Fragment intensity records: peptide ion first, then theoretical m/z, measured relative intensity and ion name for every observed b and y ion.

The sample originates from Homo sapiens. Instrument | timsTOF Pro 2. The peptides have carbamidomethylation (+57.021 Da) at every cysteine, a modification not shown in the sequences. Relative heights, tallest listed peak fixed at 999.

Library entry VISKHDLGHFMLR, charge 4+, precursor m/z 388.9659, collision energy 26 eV
```
peak 419.243 999 = y(3)
peak 288.203 783 = y(2)
peak 352.189 783 = y(5)^2
peak 437.242 756 = y(7)^2
peak 633.327 688 = b(11)^2
peak 563.285 675 = y(9)^2
peak 988.503 594 = y(8)
peak 760.392 526 = y(6)
peak 494.755 405 = y(8)^2
peak 566.312 378 = y(4)
peak 494.272 364 = b(9)^2
peak 873.476 297 = y(7)
peak 1125.562 297 = y(9)
peak 703.371 149 = y(5)
```

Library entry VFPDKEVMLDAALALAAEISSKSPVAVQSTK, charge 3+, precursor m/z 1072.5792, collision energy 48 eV
```
peak 587.319 999 = b(5)
peak 335.193 874 = y(3)
peak 986.060 763 = y(20)^2
peak 1135.634 721 = y(23)^2
peak 1327.709 721 = b(26)^2
peak 1079.092 597 = y(22)^2
peak 1194.130 513 = b(23)^2
peak 716.361 500 = b(6)
peak 1485.297 430 = y(29)^2
peak 1086.567 375 = b(21)^2
peak 463.251 361 = y(4)
peak 1218.669 333 = y(12)
peak 750.892 291 = b(14)^2
peak 815.430 291 = b(7)
peak 1460.796 278 = y(14)
peak 1174.581 166 = b(10)
peak 1429.740 153 = b(13)
peak 1201.154 139 = y(24)^2
```

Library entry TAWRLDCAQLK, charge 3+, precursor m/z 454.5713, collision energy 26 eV
```
peak 595.311 999 = y(9)^2
peak 734.350 893 = y(6)
peak 619.323 530 = y(5)
peak 743.383 363 = b(6)
peak 630.830 348 = y(10)^2
peak 847.434 348 = y(7)
peak 388.255 333 = y(3)
peak 502.271 151 = y(8)^2
```

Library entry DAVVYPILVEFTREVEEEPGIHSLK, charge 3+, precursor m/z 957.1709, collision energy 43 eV
```
peak 286.140 999 = b(3)
peak 1161.621 924 = y(20)^2
peak 385.208 706 = b(4)
peak 548.271 706 = b(5)
peak 1243.152 700 = y(21)^2
peak 1292.687 683 = y(22)^2
peak 484.288 310 = y(4)
peak 751.446 310 = y(7)
peak 1000.010 310 = y(17)^2
peak 1113.094 276 = y(19)^2
peak 1056.552 270 = y(18)^2
peak 645.324 253 = b(6)
peak 1009.531 201 = y(9)
peak 970.561 166 = b(9)
peak 654.393 132 = y(6)
peak 1138.574 132 = y(10)
peak 1522.786 132 = y(13)
peak 950.476 126 = y(16)^2
peak 347.229 121 = y(3)
peak 597.372 63 = y(5)
peak 871.492 57 = b(8)
peak 880.489 57 = y(8)
peak 1237.642 57 = y(11)
```

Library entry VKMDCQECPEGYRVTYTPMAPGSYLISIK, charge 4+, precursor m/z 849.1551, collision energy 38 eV
```
peak 489.287 999 = y(9)^2
peak 977.567 733 = y(9)
peak 1209.023 632 = b(20)^2
peak 1008.934 605 = b(16)^2
peak 1173.505 422 = b(19)^2
peak 260.197 348 = y(2)
peak 1059.458 302 = b(17)^2
peak 524.805 247 = y(10)^2
peak 1172.106 211 = y(21)^2
peak 891.370 92 = b(7)
```

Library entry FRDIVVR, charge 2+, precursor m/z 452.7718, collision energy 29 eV
```
peak 532.288 999 = b(4)
peak 601.367 999 = y(5)
peak 419.204 924 = b(3)
peak 486.340 895 = y(4)
peak 373.256 790 = y(3)
peak 631.356 358 = b(5)
```

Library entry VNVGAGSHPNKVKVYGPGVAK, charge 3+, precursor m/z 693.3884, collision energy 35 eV
```
peak 694.394 999 = b(14)^2
peak 883.489 752 = y(18)^2
peak 644.860 629 = b(13)^2
peak 933.023 542 = y(19)^2
peak 531.278 506 = b(11)^2
peak 467.230 493 = b(10)^2
peak 678.904 493 = y(13)^2
peak 374.240 456 = y(4)
peak 691.377 456 = y(7)
peak 1017.609 407 = y(10)
peak 528.314 173 = y(6)
peak 313.187 160 = b(3)
peak 471.293 136 = y(5)
peak 819.460 123 = y(16)^2
```